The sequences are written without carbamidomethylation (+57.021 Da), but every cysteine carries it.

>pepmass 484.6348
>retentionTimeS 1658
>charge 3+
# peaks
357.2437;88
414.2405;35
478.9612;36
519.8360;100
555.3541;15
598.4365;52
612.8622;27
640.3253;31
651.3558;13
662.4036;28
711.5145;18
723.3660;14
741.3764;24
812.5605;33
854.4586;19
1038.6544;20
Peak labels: y9(2+) at 519.8360, y3 at 357.2437, y5 at 598.4365, precursor-NH3(3+) at 478.9612, b4 at 414.2405, y7 at 812.5605, b6 at 640.3253, y12(2+) at 662.4036, y11(2+) at 612.8622, b7 at 741.3764, y9 at 1038.6544, b8 at 854.4586, y6 at 711.5145, y10(2+) at 555.3541, b7-H2O at 723.3660
Best hit: KVDAPETLLKPIK (0.99)
Mods: none; Elemental formula: C67H118N16O19; Precursor mass error: +4.6 ppm; Explained intensity: 98%; Residues the ladder does not order: P5-E6, L9-K10, P11-K13

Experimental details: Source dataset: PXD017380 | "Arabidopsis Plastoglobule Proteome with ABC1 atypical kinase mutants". The origin of the sample is Arabidopsis thaliana. Experimental condition: strain: Col-0; time: 2.5 weeks growth; medium: soil, 16 hour photoperiod. The protein sample was treated with trypsin for digestion. Acquisition was done on Q Exactive.